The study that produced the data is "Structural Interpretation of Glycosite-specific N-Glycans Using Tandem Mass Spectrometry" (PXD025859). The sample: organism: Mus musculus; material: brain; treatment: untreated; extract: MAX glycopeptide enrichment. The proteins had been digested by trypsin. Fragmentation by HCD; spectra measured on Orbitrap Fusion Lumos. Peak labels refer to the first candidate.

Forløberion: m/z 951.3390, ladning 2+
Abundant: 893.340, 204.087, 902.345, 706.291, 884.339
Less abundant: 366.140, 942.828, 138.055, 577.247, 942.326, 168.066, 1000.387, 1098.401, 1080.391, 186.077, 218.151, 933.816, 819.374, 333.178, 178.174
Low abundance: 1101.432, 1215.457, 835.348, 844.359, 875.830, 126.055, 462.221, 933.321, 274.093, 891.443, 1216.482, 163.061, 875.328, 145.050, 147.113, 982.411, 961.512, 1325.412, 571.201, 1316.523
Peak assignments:
precursor-H3PO4++	902.345
y6	706.291
precursor-NH3++	942.828
y5	577.247
precursor-H2O++	942.326
y8	1000.387
b10-H3PO4	1098.401
y2	218.151
y7	819.374
y3	333.178
y9	1101.432
y4	462.221
y1	147.113
b11	1325.412
y11	1316.523
Interpretation: ESS(+79.97)DSTNTT(+79.97)IEDEDAK (very low, 30%); or ES(+79.97)SDSTNTT(+79.97)IEDEDAK (very low, 30%); or ESSDS(+79.97)TNTT(+79.97)IEDEDAK (very low, 20%); or ESS(+79.97)DSTNT(+79.97)TIEDEDAK (very low, 5%); or another sequence or form (very low, 15%)
Measured neutral mass: 1900.663 Da